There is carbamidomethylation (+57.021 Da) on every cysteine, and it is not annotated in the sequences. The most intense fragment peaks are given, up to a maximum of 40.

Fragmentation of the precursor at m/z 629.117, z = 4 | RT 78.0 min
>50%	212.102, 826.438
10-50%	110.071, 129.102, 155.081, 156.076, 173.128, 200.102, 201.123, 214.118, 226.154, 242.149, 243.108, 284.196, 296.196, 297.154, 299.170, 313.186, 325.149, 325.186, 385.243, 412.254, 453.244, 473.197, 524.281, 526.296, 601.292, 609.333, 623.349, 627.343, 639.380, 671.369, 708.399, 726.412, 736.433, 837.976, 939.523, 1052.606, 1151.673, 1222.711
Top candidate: VTIAQGGVLPNIQAVLLPKKTESH
Estimated probability: 0.99
Competing matches: none in contention
Molecular formula: C113H193N31O33
Calculated mass: 2512.4377 Da
Matched intensity: 89%
Backbone bonds with an ion: 14 of 23
Order not shown by the fragments: V1-T2, I3-A4, Q5-G7, P10-Q13, P18-K19, T21-E22
Assigned peaks:
110.07  Imm-H
156.08  y(1)
173.13  a(2)
200.10  AQ internal
201.12  b(2)
212.10  PN internal
214.12  GGV internal
226.15  PK internal
242.15  IQ internal
243.11  y(2)
284.20  AVL internal
296.20  b(3)-H2O
299.17  QAV internal
313.19  IAQ internal
325.19  LPN internal
385.24  b(4)
412.25  IQAV internal
453.24  PNIQ internal
473.20  y(4)
524.28  PNIQA internal
601.29  y(5)
609.33  b(7)-H2O
623.35  PNIQAV internal
627.34  b(7)
671.37  PKKTES internal
708.40  b(8)-H2O
726.41  b(8)
826.44  y(7)
837.98  y(15) 2+
939.52  y(8)
1052.61  y(9)
1151.67  y(10)
1222.71  y(11)

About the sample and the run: Sampled organism(s): Homo sapiens. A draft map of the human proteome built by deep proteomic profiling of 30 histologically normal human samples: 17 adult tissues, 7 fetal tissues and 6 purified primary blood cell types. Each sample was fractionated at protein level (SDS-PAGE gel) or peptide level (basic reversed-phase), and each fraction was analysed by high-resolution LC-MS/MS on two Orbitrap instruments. Recorded for this sample: clinical group: histologically normal; time: adult; material: rectum; extract: basic reversed-phase peptide fractionation; method: basic reversed-phase fractionation, LTQ Orbitrap Elite; fraction: 11. MS/MS fragmentation: HCD.